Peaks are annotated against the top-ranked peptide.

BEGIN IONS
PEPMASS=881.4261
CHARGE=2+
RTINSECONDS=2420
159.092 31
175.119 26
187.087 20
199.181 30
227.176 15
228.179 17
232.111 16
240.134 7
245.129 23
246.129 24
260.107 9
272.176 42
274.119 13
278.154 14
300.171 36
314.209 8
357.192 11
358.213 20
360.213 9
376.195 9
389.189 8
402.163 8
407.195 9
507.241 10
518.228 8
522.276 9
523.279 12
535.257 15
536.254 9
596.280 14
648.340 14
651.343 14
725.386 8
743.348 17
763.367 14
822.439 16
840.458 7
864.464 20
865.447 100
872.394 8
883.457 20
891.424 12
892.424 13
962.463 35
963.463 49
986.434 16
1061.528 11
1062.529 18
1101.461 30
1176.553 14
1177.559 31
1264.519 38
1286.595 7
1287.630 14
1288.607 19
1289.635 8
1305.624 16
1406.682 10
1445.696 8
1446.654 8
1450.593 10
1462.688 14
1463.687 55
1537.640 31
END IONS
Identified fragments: 278.154 is y2+ +MK, 407.195 is y3+ +E, 535.257 is y4+ +Q, 648.340 is y5+ +I, 763.367 is y6+ +D, 891.424 is y7+ +Q, 962.463 is y8+ +A, 1061.528 is y9+ +V, 1176.553 is y10+ +D, 1462.688 is y13+ +GTQ, 300.171 is b2+ +LW, 357.192 is b3+ +G, 389.189 is y3-H2O+, 518.228 is y4-NH3+, 1286.595 is y11-H2O+, 272.176 is a2+, 402.163 is internal-GTQD, 159.092 is imm W
Peptide matches:
1. LWGTQDVAQDIQEMK | 99%
Mods: none
Molecular formula: C76H120N20O26S
Precursor error: -1.5 ppm
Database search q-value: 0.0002
Species: Equus caballus
Stretches of unproven order: L1-W2, T4-Q5, M14-K15
Probably mixed in: LISWYDNEFGYSNR (2+, m/z 882.40): 175.119 is y1+, 227.176 is b2+, 314.209 is b3+, 376.195 is y3+, 596.280 is y5+, 743.348 is y6+, 872.394 is y7+, 892.424 is b7+, 986.434 is y8+, 1101.461 is y9+, 1264.519 is y10+, 1537.640 is y12+

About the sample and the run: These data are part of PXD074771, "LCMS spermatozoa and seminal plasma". Material from Equus caballus was analysed. Recorded for this sample: material: seminal plasma. Cleaved with trypsin. The instrument in this experiment was Q Exactive HF; ions were fragmented by HCD.